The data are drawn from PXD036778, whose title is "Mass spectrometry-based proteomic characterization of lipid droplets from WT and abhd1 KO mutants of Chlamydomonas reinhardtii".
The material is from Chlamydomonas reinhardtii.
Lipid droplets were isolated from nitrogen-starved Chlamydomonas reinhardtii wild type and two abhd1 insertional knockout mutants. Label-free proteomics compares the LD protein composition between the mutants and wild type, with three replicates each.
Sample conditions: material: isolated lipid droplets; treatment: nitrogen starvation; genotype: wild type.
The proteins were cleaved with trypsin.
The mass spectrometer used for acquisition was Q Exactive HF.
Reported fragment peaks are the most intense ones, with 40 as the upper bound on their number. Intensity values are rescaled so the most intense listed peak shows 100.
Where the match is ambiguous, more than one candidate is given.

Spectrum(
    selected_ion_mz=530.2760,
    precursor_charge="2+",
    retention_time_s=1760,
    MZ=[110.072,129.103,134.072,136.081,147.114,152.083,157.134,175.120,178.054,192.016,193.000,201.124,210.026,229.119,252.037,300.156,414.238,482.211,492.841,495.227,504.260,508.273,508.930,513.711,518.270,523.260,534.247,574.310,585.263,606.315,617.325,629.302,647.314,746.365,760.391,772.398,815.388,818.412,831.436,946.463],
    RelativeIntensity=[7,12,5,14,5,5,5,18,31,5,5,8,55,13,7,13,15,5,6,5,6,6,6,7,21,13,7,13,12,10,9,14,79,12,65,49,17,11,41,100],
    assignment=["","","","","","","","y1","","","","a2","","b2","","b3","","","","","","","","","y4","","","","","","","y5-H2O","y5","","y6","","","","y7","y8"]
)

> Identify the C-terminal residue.
Arginine, R.

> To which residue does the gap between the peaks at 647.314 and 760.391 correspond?
A gap of 113.077 fits leucine or isoleucine (L/I), residue mass 113.084.

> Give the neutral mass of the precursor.
That works out to 1058.537 Da: (m/z − 1.00728) × 2.

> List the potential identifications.
- IDALETNQR, probability 99%

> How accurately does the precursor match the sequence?
We calculate m/z 530.2751, so the error is +1.7 ppm.

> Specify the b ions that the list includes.
b2 and b3.

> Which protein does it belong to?
histidine kinase (CHLRE_02g074150v5, A0A2K3E007), residues 15 to 23.

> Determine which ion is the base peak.
That peak, m/z 946.463, is y8: the last 8 residues (DALETNQR), charge 1+.